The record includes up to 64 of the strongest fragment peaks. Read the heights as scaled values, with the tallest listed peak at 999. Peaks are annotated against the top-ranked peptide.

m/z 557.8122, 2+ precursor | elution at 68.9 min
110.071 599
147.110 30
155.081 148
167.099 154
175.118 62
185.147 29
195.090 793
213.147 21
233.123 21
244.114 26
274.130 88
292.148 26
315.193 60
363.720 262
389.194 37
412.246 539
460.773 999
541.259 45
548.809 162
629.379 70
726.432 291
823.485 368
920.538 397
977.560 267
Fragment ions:
175.118,y1+ +R
629.379,y5+
315.193,y5++
726.432,y6+ +P
363.720,y6++
823.485,y7+ +P
412.246,y7++
920.538,y8+ +P
460.773,y8++
977.560,y9+ +G
195.090,b2+ +HG
389.194,b4+ +PP
274.130,b3-H2O+
548.809,precursor-H2O++
155.081,GP internal
110.071,imm(H)
Proposed sequence: HGPPPPPFLR
Estimated probability: 99%
Competing matches: none close
Molecular formula: C54H79N15O11; Mass error: +1.3 ppm; Share of listed intensity explained: 94%; Cleavages seen: 6 of 9; Termini: one end was not made by the enzyme; Order taken from the database: P6-L9

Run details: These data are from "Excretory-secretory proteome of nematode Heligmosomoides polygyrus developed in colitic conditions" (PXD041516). Material from Heligmosomoides polygyrus bakeri was analysed. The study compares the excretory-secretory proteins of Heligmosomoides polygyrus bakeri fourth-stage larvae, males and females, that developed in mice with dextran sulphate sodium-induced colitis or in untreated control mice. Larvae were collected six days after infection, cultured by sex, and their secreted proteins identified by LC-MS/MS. Experimental condition: material: excretory-secretory products; time: L4 stage (6 days post infection). Protease for the digest: trypsin. The experiment used LTQ Orbitrap Elite as its mass spectrometer.